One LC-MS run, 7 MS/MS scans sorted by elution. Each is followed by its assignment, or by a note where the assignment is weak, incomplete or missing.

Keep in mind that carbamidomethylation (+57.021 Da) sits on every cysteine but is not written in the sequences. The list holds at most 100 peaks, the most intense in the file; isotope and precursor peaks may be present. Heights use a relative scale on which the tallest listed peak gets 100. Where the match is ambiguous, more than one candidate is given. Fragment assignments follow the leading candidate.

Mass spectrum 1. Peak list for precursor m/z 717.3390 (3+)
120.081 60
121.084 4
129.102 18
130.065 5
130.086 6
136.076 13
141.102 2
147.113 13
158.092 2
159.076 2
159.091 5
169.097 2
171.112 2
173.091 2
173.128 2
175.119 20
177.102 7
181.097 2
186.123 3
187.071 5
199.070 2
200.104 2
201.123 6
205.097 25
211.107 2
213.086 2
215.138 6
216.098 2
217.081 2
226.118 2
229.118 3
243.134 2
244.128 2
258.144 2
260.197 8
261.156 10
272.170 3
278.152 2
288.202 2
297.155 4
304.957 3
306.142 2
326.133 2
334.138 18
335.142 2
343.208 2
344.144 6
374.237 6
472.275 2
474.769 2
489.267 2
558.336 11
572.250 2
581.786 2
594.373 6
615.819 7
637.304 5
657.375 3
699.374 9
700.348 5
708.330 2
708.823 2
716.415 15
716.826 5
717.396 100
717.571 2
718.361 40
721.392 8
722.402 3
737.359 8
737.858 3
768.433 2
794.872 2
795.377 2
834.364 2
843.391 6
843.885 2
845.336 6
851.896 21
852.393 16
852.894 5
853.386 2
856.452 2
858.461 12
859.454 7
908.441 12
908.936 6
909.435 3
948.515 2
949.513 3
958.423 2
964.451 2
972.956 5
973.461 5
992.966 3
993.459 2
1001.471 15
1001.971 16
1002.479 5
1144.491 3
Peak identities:
175.119  y1
288.202  y2
558.336  y5
721.392  y6
858.461  y7
615.819  y10++
737.359  y12++
794.872  y13++
851.896  y14++
908.441  y15++
972.956  y16++
1001.471  y17++
205.097  b2
334.138  b3
158.092  y1-NH3
843.391  y14-NH3++
964.451  y16-NH3++
992.966  y17-NH3++
177.102  a2
306.142  a3
159.076  int GE-CO
187.071  int GE
199.070  int TD-H2O
200.104  int AQ
215.138  int EI-CO
217.081  int TD
243.134  int EI
120.081  imm(F)
136.076  imm(Y)
121.084  imm(F) isotope
335.142  b3 isotope
722.402  y6 isotope
737.858  y12++ isotope
795.377  y13++ isotope
852.393  y14++ isotope
852.894  y14++ 2nd isotope
908.936  y15++ isotope
909.435  y15++ 2nd isotope
973.461  y16++ isotope
993.459  y17-NH3++ isotope
1001.971  y17++ isotope
1002.479  y17++ 2nd isotope
Top hit: FGEINDQDRTDHYAQALR as its M+1 isotope
Confidence in the match: 0.99
Other contenders: none found

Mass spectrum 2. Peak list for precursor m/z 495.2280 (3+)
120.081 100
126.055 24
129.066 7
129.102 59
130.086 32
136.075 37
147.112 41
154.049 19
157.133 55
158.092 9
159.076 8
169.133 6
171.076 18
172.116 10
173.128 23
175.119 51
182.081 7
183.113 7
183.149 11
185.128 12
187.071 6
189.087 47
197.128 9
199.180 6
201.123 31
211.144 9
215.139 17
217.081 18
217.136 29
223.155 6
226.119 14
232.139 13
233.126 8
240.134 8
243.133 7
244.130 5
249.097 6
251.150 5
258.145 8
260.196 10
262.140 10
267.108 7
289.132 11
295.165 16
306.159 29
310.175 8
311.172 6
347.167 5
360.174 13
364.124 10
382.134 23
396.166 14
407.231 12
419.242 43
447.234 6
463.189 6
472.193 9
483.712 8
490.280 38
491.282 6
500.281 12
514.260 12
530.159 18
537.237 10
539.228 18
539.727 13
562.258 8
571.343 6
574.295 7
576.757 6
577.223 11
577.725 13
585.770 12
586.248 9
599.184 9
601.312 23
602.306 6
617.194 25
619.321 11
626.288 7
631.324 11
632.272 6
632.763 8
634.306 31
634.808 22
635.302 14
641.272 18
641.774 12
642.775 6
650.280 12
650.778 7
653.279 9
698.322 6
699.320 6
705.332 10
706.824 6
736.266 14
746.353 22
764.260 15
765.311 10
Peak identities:
147.112  y1
310.175  y2
407.231  y3
472.193  y8++
650.280  y11++
706.824  y12++
185.128  b2
129.102  y1-H2O
130.086  y1-NH3
463.189  y8-H2O++
576.757  y10-H2O++
641.272  y11-H2O++
157.133  a2
136.075  imm(Y)
641.774  y11-H2O++ isotope
650.778  y11++ isotope
Top hit: AIEINPDSAQPYK with a calcium ion in place of two protons (+37.947 Da); the site is not settled
Confidence in the match: 0.65
Other contenders: something else - 0.35

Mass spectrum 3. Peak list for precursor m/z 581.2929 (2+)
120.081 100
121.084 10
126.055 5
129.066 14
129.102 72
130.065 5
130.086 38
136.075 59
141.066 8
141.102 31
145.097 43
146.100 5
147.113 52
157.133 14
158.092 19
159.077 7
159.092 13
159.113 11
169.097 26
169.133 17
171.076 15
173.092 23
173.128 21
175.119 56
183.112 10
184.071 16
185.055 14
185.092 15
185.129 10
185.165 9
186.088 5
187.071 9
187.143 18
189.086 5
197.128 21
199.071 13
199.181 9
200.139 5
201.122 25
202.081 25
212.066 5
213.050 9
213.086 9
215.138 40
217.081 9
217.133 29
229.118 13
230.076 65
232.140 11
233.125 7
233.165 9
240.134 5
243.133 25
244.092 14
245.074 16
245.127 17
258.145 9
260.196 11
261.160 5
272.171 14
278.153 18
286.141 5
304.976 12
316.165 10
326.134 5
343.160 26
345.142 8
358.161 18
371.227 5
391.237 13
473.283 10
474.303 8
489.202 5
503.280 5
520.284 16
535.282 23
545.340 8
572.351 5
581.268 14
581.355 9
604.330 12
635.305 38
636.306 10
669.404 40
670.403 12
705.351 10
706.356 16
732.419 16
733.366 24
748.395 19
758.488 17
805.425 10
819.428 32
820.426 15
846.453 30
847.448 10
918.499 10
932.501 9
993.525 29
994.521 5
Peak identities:
147.113  y1
278.153  y2
391.237  y3
520.284  y4
635.305  y5
748.395  y6
819.428  y7
230.076  b2
343.160  b3
129.102  y1-H2O
130.086  y1-NH3
212.066  b2-H2O
213.050  b2-NH3
326.134  b3-NH3
202.081  a2
358.161  int IN(deam)E
489.202  int N(deam)ELM
636.306  y5 isotope
820.426  y7 isotope
Top hit: NDIAIN(deam)ELMK
Confidence in the match: 0.99
Other contenders: none found

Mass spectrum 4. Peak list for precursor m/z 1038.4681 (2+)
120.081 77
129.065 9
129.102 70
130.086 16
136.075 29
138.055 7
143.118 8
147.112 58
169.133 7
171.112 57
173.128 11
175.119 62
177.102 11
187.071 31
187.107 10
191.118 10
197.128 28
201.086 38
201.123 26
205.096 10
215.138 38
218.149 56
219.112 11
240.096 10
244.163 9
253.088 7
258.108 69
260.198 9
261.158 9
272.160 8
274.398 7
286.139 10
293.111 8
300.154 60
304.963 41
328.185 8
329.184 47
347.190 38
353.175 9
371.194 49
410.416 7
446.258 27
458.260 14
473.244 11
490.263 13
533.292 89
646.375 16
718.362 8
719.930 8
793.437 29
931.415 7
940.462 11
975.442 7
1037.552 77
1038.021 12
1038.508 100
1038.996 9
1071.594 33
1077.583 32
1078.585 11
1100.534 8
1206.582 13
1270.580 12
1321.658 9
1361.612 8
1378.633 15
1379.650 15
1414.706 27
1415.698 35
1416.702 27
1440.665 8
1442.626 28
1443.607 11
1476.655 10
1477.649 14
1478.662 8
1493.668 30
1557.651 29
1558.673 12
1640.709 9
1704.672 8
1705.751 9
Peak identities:
147.112  y1
218.149  y2
347.190  y3
446.258  y4
533.292  y5
646.375  y6
793.437  y7
940.462  y8
1270.580  y11
1442.626  y13
1557.651  y14
171.112  b2
300.154  b3
371.194  b4
129.102  y1-H2O
130.086  y1-NH3
201.123  y2-NH3
329.184  y3-H2O
1378.633  y13-CH4SO
1493.668  y14-CH4SO
353.175  b4-H2O
143.118  a2
272.160  a3
187.071  int GE
187.107  int SV
191.118  int AF-CO
201.086  int EA
219.112  int AF
240.096  int GEA-H2O
258.108  int GEA
261.158  int FL
120.081  imm(F)
Top hit: LGEAFDGDNSEM(ox)FLSVEAK as its M+1 isotope
Confidence in the match: 0.99
Other contenders: none found

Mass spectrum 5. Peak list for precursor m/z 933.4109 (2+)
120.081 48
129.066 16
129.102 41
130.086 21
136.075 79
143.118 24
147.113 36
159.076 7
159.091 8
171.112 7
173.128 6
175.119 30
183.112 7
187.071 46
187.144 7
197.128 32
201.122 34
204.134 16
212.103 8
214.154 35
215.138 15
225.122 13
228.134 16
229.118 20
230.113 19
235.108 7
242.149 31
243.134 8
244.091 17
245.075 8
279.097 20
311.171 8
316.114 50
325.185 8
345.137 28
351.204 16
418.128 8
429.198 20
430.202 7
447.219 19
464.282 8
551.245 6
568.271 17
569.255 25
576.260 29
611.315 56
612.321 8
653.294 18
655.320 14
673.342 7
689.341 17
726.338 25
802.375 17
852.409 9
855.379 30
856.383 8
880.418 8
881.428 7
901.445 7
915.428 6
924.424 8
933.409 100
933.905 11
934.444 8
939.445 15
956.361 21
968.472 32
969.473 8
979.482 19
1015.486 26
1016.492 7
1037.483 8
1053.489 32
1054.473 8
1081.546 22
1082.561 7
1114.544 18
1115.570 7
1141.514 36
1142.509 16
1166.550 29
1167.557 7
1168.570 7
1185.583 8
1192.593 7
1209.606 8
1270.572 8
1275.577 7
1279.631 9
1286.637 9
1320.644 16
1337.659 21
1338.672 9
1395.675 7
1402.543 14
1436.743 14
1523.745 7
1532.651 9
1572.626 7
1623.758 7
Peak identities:
147.113  y1
351.204  y3
464.282  y4
915.428  y8
1141.514  y10
1270.572  y11
1532.651  y13
171.112  b2
1402.543  b12
1572.626  b14
129.102  y1-H2O
130.086  y1-NH3
143.118  a2
924.424  p-H2O++
933.409  p++
120.081  imm(F)
136.075  imm(Y)
933.905  p++ isotope
1142.509  y10 isotope
Top hit: GLYDFEPENEGELGFK plus a sodium ion in place of a proton (+21.982 Da), site not determined
Confidence in the match: 0.75
Other contenders: something else - 0.25

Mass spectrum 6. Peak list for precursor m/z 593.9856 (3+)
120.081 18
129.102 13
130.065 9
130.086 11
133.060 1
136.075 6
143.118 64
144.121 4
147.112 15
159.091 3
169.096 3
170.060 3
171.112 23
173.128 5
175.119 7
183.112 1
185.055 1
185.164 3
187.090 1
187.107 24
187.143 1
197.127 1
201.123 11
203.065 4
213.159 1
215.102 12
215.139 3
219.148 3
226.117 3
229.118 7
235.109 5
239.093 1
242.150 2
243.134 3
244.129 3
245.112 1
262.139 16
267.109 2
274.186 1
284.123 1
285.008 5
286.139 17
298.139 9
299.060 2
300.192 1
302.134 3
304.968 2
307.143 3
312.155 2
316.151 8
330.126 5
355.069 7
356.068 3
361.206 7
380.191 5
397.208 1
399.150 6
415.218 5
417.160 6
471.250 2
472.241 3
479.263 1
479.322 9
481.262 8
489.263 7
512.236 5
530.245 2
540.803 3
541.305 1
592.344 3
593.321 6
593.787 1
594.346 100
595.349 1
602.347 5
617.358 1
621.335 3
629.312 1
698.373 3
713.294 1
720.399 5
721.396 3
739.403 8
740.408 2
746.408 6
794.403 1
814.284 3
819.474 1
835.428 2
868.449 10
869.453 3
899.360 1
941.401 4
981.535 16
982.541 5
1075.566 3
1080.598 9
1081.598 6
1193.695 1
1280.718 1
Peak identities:
147.112  y1
262.139  y2
361.206  y3
489.263  y4
602.347  y5
739.403  y6
868.449  y7
981.535  y8
1080.598  y9
540.803  y9++
1193.695  y10
1280.718  y11
698.373  y12++
171.112  b2
286.139  b3
129.102  y1-H2O
130.086  y1-NH3
244.129  y2-H2O
245.112  y2-NH3
472.241  y4-NH3
143.118  a2
173.128  int SL-CO
183.112  int SL-H2O
185.055  int DS-H2O
185.164  int LV-CO
187.107  int DV-CO
201.123  int SL
203.065  int DS
213.159  int LV
215.102  int DV
215.139  int IE-CO
229.118  int LD
242.150  int IQ
243.134  int IE
267.109  int EH
284.123  int VDS-H2O
298.139  int DSL-H2O
300.192  int SLV
302.134  int VDS
316.151  int DSL
330.126  int DVD
380.191  int IEH
415.218  int VDSL
417.160  int DVDS
479.263  int VIEH
144.121  a2 isotope
541.305  y9++ isotope
740.408  y6 isotope
869.453  y7 isotope
982.541  y8 isotope
1081.598  y9 isotope
Top hit: GLDVDSLVIEHIQVN(deam)K
Confidence in the match: 0.99
Other contenders: none found

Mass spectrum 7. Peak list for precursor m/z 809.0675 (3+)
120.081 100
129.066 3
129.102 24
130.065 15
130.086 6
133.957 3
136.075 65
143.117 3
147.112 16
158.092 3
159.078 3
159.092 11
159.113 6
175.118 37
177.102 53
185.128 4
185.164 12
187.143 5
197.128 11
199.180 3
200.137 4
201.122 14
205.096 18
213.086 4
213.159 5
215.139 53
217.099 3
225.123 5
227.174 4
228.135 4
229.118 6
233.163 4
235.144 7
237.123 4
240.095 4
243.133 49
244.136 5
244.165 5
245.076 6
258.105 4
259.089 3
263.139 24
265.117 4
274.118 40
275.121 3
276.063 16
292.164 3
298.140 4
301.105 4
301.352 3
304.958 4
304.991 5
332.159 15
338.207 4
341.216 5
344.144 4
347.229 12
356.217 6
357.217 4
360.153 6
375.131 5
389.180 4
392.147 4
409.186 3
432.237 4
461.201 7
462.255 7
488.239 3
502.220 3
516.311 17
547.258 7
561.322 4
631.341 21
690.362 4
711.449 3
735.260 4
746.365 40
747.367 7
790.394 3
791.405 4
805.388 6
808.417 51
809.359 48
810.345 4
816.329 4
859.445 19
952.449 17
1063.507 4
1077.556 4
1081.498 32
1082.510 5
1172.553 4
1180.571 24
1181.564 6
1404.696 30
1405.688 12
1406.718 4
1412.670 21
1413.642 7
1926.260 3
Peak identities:
175.118  y1
516.311  y4
631.341  y5
746.365  y6
859.445  y7
1077.556  y9
1404.696  y12
243.133  b2
356.217  b3
158.092  y1-NH3
225.123  b2-H2O
338.207  b3-H2O
215.139  a2
185.164  int LV-CO
199.180  int LL-CO
201.122  int IN(deam)-CO
213.159  int LV
227.174  int LL
229.118  int IN(deam)
276.063  int DC
292.164  int YK
344.144  int IN(deam)D
375.131  int VDC
120.081  imm(F)
136.075  imm(Y)
244.136  b2 isotope
747.367  y6 isotope
1405.688  y12 isotope
Top hit: ELLVDCYKPTEAFIN(deam)DLLDR
Confidence in the match: 0.90
Other contenders: none found

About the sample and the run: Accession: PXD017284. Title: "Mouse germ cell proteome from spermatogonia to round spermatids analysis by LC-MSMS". Organism of origin: Mus musculus. Experimental condition: material: male germ cells; time: round spermatids; fraction: fraction 1. The protein sample was treated with trypsin for digestion. Acquisition details: instrument Q Exactive HF, fragmentation HCD.